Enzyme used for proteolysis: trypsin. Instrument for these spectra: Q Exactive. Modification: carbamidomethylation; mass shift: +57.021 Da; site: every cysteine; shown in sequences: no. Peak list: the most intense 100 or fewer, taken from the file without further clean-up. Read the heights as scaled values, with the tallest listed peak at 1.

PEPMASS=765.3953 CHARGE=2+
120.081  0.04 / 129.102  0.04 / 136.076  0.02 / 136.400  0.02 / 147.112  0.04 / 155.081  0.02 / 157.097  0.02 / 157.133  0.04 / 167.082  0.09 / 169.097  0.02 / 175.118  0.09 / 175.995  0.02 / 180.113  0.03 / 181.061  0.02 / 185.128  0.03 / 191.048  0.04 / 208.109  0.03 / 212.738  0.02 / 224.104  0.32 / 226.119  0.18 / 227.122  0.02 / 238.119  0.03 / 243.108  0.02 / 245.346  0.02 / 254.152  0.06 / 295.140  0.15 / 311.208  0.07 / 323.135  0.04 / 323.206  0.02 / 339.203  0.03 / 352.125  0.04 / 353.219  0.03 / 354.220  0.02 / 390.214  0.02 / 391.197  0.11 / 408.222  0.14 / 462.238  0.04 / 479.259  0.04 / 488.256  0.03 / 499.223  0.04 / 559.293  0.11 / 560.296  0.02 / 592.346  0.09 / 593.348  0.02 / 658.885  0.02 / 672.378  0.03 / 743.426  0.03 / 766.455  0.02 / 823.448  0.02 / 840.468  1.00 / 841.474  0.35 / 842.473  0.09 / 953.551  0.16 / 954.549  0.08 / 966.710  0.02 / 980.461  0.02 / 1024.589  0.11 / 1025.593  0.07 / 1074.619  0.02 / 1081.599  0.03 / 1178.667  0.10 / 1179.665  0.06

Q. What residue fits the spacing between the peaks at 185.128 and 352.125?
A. The gap comes to 166.997. The residue that fits is serine (S) with phosphorylation, residue mass 166.998.

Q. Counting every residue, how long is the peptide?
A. 15 residues in total.

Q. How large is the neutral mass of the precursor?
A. Neutral mass: 1528.776 Da; formula: (m/z − 1.00728) × 2.

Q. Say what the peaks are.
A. y8 = 840.468, y8+i = 841.474, internal-PGA = 226.119, y9 = 953.551, b5-98 = 408.222, y10 = 1024.589, y5 = 559.293, y12 = 1178.667, b7-98 = 592.346, y8+2i = 842.473, y1 = 175.118, y9+i = 954.549, y10+i = 1025.593, b3-98 = 254.152, y12+i = 1179.665, b6-98 = 479.259, b3 = 352.125, a2 = 157.133, y11 = 1081.599, y6 = 672.378, internal-ALPA = 353.219, internal-PGAL = 339.203, y4 = 488.256, b2 = 185.128, b7-98+i = 593.348, y5+i = 560.296, y8-17 = 823.448, internal-PGA+i = 227.122, internal-PG = 155.081, internal-QN = 243.108, internal-PA = 169.097

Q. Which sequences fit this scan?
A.
  ALS[+79.9663]PGALPALAAQNR, 99%